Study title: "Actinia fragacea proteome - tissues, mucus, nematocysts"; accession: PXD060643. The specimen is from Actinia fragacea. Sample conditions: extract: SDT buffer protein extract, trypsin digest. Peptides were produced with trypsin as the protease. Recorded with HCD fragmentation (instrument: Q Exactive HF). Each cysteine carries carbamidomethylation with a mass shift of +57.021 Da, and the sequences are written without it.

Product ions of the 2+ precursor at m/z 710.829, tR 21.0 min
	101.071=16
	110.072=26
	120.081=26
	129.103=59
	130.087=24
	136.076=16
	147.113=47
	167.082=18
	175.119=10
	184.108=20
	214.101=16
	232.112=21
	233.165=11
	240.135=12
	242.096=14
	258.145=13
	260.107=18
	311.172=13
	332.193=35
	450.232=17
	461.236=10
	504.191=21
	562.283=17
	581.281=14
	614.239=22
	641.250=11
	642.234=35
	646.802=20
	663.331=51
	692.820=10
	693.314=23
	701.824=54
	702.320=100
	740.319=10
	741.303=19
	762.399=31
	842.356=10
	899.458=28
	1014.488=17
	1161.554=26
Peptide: QMFDHVTTEGQK
Confidence in the match: firm, 99%
Competing matches: -
Elemental formula: C60H93N17O21S
Monoisotopic mass: 1419.6453 Da
Bonds covered: 10 of 11
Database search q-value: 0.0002
Protein match: Nesprin-1-like (LOC116308019, A0A6P8J3K3)
Precursor neutral mass: 1419.643 Da
Stretches of unproven order: G10-Q11
Fragment assignments: a1 101.071, imm H 110.072, imm F 120.081, y1-H2O 129.103, y1-NH3 130.087, y1 147.113, a2 232.112, b2-H2O 242.096, y2-NH3 258.145, b2 260.107, y3 332.193, y8^2+ 450.232, y4 461.236, b4-H2O 504.191, y5 562.283, y10^2+ 581.281, b5-H2O 641.250, b5-NH3 642.234, y11^2+ 646.802, y6 663.331, precursor-H2O^2+ 701.824, precursor-NH3^2+ 702.320, b6-H2O 740.319, b6-NH3 741.303, y7 762.399, b7-NH3 842.356, y8 899.458, y9 1014.488, y10 1161.554